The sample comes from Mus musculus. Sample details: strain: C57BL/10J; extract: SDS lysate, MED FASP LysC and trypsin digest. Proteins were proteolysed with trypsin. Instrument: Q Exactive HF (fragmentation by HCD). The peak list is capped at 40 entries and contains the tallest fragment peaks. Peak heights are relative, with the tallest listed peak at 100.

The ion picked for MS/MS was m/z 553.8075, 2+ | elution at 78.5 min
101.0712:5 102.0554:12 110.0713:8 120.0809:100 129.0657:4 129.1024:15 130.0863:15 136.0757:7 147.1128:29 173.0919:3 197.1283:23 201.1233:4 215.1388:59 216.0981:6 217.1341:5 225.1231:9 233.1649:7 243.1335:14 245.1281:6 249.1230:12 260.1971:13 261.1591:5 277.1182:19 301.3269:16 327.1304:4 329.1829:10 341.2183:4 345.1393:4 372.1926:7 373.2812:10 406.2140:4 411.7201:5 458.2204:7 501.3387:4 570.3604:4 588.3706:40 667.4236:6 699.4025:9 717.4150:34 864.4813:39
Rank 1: ELFESQLLK
Reliability: secure
Precursor error: -1.3 ppm
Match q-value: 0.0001
Protein's organism: Mus musculus
Measured neutral mass: 1105.600 Da
Order taken from the database: E1-L2
Annotation: y1 = 147.1128; y2 = 260.1971; y3 = 373.2812; y4 = 501.3387; y5 = 588.3706; y6 = 717.4150; y7 = 864.4813; b2 = 243.1335; y1-H2O = 129.1024; y1-NH3 = 130.0863; y5-H2O = 570.3604; y6-H2O = 699.4025; b2-H2O = 225.1231; b3-H2O = 372.1926; a1 = 102.0554; a2 = 215.1388; internal SQ = 216.0981; internal LF-CO = 233.1649; internal FE-CO = 249.1230; internal LF = 261.1591; internal FE = 277.1182; internal ESQ-H2O = 327.1304; internal SQL = 329.1829; internal ESQ = 345.1393; internal ESQL = 458.2204; Q immonium = 101.0712; F immonium = 120.0809